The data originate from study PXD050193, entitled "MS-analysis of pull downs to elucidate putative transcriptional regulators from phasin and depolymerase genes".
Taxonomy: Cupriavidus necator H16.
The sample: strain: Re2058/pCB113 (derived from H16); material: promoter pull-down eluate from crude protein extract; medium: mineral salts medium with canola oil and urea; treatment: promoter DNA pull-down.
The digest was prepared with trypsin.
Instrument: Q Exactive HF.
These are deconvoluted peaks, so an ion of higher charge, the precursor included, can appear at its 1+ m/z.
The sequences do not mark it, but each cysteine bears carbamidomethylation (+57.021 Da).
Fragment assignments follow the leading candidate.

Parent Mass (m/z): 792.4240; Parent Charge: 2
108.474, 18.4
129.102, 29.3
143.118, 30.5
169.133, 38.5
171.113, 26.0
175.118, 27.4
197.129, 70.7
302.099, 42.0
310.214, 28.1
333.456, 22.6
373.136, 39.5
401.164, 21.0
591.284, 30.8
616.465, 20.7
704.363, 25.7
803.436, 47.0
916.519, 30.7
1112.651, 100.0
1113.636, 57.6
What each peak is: 175.118 y1 +R, 591.284 y6, 704.363 y7 +I, 803.436 y8 +V, 916.519 y9 +L, 1112.651 y11 +PV, 171.113 b2 +VA, 401.164 b4 +DD, 143.118 a2, 169.133 internal PV-CO, 197.129 internal PV, 302.099 internal ADD, 310.214 internal PVL, 373.136 internal ADDA
Putative peptide: VADDAPVLVIASGSNR (0.99)
PTMs: none | Formula: C67H114N20O24 | Monoisotopic mass: 1582.8315 Da | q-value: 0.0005 | Protein: Uncharacterized conserved protein containing prolyl-tRNA synthetase domain (H16_A0187, Q0KF82) | Location: 61-76 | Protein's organism: Cupriavidus necator | Observed mass: 1582.833 Da | Order taken from the database: V1-A2, P6-V7, A11-N15